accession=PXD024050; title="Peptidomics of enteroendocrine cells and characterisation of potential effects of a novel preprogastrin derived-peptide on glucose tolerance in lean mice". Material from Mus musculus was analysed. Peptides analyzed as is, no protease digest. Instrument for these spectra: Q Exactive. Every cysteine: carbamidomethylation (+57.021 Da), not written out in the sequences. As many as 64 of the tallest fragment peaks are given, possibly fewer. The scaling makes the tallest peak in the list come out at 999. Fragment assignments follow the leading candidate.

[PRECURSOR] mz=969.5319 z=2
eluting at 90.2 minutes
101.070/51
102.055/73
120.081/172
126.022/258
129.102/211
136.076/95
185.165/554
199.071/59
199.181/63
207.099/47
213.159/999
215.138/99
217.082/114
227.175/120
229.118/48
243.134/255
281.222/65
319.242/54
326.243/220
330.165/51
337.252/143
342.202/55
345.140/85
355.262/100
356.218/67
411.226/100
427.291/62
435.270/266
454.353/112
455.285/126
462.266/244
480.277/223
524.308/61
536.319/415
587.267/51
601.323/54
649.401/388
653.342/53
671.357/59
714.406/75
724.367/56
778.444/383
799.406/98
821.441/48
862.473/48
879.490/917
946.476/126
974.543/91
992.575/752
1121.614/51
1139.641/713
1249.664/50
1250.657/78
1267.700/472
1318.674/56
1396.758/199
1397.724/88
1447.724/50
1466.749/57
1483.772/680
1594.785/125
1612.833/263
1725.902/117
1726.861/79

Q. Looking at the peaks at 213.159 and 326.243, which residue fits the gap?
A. The interval measures 113.084 and matches leucine or isoleucine (L/I), residue mass 113.084.

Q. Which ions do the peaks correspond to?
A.
y3+: 435.270
y4+: 536.319
y5+: 649.401
y6+: 778.444
y7+: 879.490
y8+: 992.575
y9+: 1139.641
y10+: 1267.700
y12+: 1483.772
y14+: 1725.902
b2+: 213.159
b3+: 326.243
b4+: 455.285
b6+: 671.357
b8+: 946.476
y12-NH3+: 1466.749
b5-H2O+: 524.308
b6-H2O+: 653.342
b14-H2O++: 821.441
a2+: 185.165
a4+: 427.291
internal-ES-H2O: 199.071
internal-LL-CO: 199.181
internal-LT: 215.138
internal-ES: 217.082
internal-LL: 227.175
internal-LE: 243.134
internal-LES: 330.165
internal-SEQ: 345.140
internal-LLE: 356.218
imm Q: 101.070
imm E: 102.055
imm F: 120.081

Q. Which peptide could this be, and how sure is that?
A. VLLESEQFLTELTRLF
Estimated probability: 0.99